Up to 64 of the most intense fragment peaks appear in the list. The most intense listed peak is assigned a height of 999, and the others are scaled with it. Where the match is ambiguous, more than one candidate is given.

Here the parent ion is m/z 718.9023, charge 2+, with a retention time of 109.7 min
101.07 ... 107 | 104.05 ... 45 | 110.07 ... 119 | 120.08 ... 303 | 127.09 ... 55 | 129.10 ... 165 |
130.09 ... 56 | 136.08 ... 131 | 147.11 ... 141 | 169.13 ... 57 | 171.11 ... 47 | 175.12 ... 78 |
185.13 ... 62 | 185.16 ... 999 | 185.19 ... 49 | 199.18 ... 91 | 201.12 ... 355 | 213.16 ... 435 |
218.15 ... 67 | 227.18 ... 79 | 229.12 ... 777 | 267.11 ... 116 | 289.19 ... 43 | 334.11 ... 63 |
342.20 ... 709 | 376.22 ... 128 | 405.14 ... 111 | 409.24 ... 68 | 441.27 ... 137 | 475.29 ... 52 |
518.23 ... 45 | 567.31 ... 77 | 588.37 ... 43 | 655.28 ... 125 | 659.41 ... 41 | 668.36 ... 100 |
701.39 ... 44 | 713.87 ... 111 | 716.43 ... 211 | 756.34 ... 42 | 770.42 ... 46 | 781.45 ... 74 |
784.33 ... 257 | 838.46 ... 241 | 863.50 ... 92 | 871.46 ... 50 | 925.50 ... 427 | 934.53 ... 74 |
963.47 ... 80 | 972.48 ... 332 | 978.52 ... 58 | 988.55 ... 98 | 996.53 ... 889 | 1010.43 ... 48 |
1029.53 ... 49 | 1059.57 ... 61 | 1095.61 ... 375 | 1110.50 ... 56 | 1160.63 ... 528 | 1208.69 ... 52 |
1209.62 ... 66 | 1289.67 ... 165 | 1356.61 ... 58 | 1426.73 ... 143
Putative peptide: DLLVASGLTSAYVK (99%)
Modified residues: none | Error: -1.5 ppm | Share of listed intensity explained: 47% | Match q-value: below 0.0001 | Precursor neutral mass: 1435.790 Da
Peak identities: 129.10 = y1-H2O, 130.09 = y1-NH3, 136.08 = imm Y, 147.11 = y1, 171.11 = internal VA, 199.18 = internal LL-CO, 201.12 = a2, 227.18 = internal LL, 229.12 = b2, 342.20 = b3, 409.24 = y3, 441.27 = b4, 567.31 = y5, 668.36 = y6, 781.45 = y7, 838.46 = y8, 925.50 = y9, 978.52 = y10-H2O, 996.53 = y10, 1095.61 = y11, 1208.69 = y12
Probable co-eluting peptide: VLSDMAIHEPEAFGALVSAAK/3 at m/z 719.37, with 213.16 = b2, 218.15 = y2, 289.19 = y3, 376.22 = y4, 475.29 = y5, 588.37 = y6, 716.43 = y8, 1160.63 = y12, 1289.67 = y13, 1426.73 = y14

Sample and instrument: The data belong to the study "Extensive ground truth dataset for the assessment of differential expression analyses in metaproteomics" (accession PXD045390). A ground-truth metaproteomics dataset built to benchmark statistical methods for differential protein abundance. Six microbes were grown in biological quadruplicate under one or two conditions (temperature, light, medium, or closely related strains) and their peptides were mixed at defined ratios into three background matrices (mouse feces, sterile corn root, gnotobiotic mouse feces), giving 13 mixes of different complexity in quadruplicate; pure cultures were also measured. Proteolytic enzyme: trypsin. These are HCD spectra acquired on Orbitrap Exploris 480.